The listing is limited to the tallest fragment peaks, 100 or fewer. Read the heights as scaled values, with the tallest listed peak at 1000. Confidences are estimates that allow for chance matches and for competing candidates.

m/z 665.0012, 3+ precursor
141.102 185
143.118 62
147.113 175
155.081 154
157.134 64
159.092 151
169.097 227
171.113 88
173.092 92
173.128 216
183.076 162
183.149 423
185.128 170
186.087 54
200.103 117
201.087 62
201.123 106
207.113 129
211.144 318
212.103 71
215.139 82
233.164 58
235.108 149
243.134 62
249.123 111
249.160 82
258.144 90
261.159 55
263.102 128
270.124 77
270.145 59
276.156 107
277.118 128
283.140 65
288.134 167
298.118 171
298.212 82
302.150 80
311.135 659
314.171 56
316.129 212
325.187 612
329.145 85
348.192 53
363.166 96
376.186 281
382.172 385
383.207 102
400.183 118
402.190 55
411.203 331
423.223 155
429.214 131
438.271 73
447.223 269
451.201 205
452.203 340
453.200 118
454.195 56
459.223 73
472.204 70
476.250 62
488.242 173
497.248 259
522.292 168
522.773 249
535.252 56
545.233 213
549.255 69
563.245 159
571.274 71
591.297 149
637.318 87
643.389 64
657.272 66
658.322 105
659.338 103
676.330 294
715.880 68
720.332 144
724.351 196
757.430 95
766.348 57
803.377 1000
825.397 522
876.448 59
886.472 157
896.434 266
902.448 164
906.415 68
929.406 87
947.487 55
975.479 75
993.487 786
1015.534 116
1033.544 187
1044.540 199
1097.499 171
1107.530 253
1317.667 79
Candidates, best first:
1) EAQAYLPINPATSDVFEK (0.99)
Elemental formula: C90H137N21O30
Mass error: -1.1 ppm
Bonds covered: 15 of 17
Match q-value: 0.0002
Protein: Plastin-3 (PLOB_00006418, A0ABN8N8U2)
Protein positions: 690-707
Precursor neutral mass: 1991.982 Da
Assignments: y9 = 993.487; b3-H2O = 311.135; int PIN = 325.187; y7 = 825.397; b4-H2O = 382.172; b6 = 676.330; int VFE = 376.186; y8 = 896.434; y9++ = 497.248; y10 = 1107.530; b5-H2O = 545.233; y6 = 724.351; y1 = 147.113; y9-H2O++ = 488.242; y4 = 522.292; b2-H2O = 183.076; b5 = 563.245; b8 = 886.472; y3 = 423.223; b4 = 400.183; y2 = 276.156; b6-H2O = 658.322; y12++ = 659.338; int QAY = 363.166; a2 = 173.092; y2-H2O = 258.144; y5 = 637.318; b3 = 329.145; y12 = 1317.667; y9-H2O = 975.479; int LPIN = 438.271; int PATSDV = 571.274; int PATSD = 472.204; y13++ = 715.880; int NPA = 283.140; int QAYL = 476.250; b2 = 201.087; int PAT = 270.145; a5 = 535.252; int AYL = 348.192
Probably co-isolated: EWLVPDLSEDK/2 at m/z 665.83, with b2 = 316.129; b3 = 429.214; y5 = 591.297; y7 = 803.377; y8 = 902.448; y9 = 1015.534

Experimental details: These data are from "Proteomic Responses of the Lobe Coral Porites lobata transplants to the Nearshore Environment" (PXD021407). Sample from Porites lobata. Conditions of this sample: material: coral fragment; extract: host S9 post-mitochondrial protein fraction, tryptic digest. The protease used was trypsin. Mass spectrometer Q Exactive, fragmentation HCD.